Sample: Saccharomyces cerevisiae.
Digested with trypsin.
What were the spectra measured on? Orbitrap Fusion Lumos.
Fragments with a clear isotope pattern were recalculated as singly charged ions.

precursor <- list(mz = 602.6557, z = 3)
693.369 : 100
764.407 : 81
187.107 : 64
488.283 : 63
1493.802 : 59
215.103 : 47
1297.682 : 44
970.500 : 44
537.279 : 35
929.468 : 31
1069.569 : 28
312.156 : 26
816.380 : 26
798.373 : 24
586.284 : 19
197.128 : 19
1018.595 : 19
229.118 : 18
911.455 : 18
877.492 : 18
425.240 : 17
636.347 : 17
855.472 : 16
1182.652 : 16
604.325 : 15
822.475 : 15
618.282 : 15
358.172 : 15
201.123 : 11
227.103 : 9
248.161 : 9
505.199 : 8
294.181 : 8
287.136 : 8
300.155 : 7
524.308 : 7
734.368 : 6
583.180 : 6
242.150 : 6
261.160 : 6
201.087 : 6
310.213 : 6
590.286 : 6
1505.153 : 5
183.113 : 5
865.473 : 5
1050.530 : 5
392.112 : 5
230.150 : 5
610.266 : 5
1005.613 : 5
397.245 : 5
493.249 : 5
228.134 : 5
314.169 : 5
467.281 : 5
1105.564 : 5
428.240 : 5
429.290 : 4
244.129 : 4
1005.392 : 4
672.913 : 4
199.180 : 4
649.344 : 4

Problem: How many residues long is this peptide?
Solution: 16 residues in total.

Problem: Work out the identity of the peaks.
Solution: y6 = 693.369 | y7 = 764.407 | y4 = 537.279 | b8 = 929.468 | b7 = 816.380 | b7-18 = 798.373 | b2 = 229.118 | b8-18 = 911.455 | y8 = 877.492 | y5 = 636.347 | b5 = 618.282 | a2 = 201.123 | b4 = 505.199 | internal LAG = 242.150 | a5 = 590.286 | b8-64 = 865.473 | internal DEM(ox) = 392.112 | internal AGV = 228.134

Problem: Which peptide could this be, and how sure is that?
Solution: LDEM(ox)LPTILAGVTNFR
Assignment confidence: almost certain

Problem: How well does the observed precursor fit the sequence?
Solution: Calc. m/z 602.6537, error +3.3 ppm.

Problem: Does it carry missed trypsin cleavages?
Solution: Zero missed sites.

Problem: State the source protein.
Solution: eIF-2-alpha kinase activator GCN1 (GCN1, P33892), residues 1682 to 1697.

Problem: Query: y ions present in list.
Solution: y4, y5, y6, y7 and y8.